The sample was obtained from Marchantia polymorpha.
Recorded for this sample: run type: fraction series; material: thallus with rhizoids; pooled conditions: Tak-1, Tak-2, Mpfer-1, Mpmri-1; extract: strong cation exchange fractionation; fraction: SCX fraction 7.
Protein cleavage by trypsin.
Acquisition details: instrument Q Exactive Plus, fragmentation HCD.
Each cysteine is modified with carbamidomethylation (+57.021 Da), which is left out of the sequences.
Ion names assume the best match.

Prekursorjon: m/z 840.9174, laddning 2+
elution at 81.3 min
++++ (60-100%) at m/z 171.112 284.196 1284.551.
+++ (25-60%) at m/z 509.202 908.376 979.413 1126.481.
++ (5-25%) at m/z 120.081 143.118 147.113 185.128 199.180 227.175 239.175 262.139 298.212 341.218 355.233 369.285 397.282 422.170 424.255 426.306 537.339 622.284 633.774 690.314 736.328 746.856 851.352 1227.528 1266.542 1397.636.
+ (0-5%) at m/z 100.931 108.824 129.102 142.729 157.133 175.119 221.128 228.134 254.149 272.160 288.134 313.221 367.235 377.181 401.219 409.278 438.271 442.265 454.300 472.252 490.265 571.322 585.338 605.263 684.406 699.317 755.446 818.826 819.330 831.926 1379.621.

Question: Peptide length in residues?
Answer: 16 residues in total.

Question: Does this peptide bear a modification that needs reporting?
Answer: No, none to report.

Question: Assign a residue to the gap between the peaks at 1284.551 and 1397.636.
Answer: Gap 113.085: leucine or isoleucine (L/I), residue mass 113.084.

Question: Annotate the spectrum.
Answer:
  147.113 y1
  262.139 y2
  422.170 y3
  509.202 y4
  622.284 y5
  736.328 y6
  851.352 y7
  908.376 y8
  979.413 y9
  1126.481 y10
  1227.528 y11
  1284.551 y12
  1397.636 y13
  699.317 y13^2
  171.112 b2
  284.196 b3
  397.282 b4
  454.300 b5
  129.102 y1-H2O
  605.263 y5-NH3
  1266.542 y12-H2O
  633.774 y12-H2O^2
  1379.621 y13-H2O
  690.314 y13-H2O^2
  746.856 y14-H2O^2
  537.339 b6-H2O
  684.406 b7-H2O
  755.446 b8-H2O
  143.118 a2
  369.285 a4
  426.306 a5
  157.133 int(AL-CO)
  185.128 int(AL)
  199.180 int(LL-CO)
  227.175 int(LL)
  228.134 int(NL)
  254.149 int(LGT-H2O)
  272.160 int(LGT)
  298.212 int(ALL)
  355.233 int(ALLG)
  377.181 int(GTFA)
  120.081 F immonium

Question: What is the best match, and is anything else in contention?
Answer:
1) VALLGTFAGDNLSCDK (confidence 0.99)